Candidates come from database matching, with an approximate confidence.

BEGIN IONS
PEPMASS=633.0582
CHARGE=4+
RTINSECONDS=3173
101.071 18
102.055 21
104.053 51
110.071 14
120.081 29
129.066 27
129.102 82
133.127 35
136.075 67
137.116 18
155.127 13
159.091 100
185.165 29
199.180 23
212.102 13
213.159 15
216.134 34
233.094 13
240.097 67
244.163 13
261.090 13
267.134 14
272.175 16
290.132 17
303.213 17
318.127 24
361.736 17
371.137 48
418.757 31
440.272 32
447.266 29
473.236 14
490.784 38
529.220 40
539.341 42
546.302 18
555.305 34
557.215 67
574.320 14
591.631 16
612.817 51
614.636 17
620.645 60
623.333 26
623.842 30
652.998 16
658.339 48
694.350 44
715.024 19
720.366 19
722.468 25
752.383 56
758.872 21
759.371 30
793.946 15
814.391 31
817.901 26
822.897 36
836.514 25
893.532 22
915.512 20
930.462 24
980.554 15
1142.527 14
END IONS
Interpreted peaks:
m/z 303.21: y(2) +RK
m/z 440.27: y(3) +H
m/z 539.34: y(4) +V
m/z 836.51: y(7) +PSI
m/z 418.76: y(7)^2
m/z 893.53: y(8) +G
m/z 447.27: y(8)^2
m/z 980.55: y(9) +S
m/z 490.78: y(9)^2
m/z 555.31: y(10)^2 +E
m/z 612.82: y(11)^2 +D
m/z 694.35: y(12)^2 +Y
m/z 758.87: y(13)^2 +E
m/z 822.90: y(14)^2 +Q
m/z 591.63: y(15)^3 +K
m/z 930.46: y(16)^2 +S
m/z 620.65: y(16)^3
m/z 658.34: y(17)^3 +I
m/z 720.37: y(18)^3 +W
m/z 240.10: b(2) +(-17.03)-QQ
m/z 371.14: b(3) +M
m/z 557.22: b(4) +W
m/z 1142.53: b(9)
m/z 129.10: y(1)-H2O
m/z 546.30: y(10)-H2O^2
m/z 814.39: y(14)-NH3^2
m/z 212.10: a(2)
m/z 529.22: a(4)
m/z 185.17: int. IV-CO
m/z 213.16: int. IV
m/z 216.13: int. SK
m/z 290.13: int. MW-CO
m/z 318.13: int. MW
m/z 473.24: int. SKQE
m/z 101.07: Imm-Q
m/z 102.06: Imm-E
m/z 104.05: Imm-M
m/z 110.07: Imm-H
m/z 136.08: Imm-Y
m/z 159.09: Imm-W
m/z 759.37: y(13)^2 M+1
Proposed sequence: (-17.03)-QQMWISKQEYDESGPSIVHRK [0.99]
Explained intensity: 74%
Bond coverage: 16 of 20
Order not shown by the fragments: Q1-Q2, P15-I17, R20-K21

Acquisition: Sample source (organism): Homo sapiens. Experimental condition: extract: whole proteome; method: triplex SILAC (light/medium/heavy), basic reversed-phase fractionation, Q Exactive; silac mix: light lenalidomide 1 uM, medium lenalidomide 10 uM, heavy DMSO; fraction: 06. Tandem mass spectra were obtained by HCD.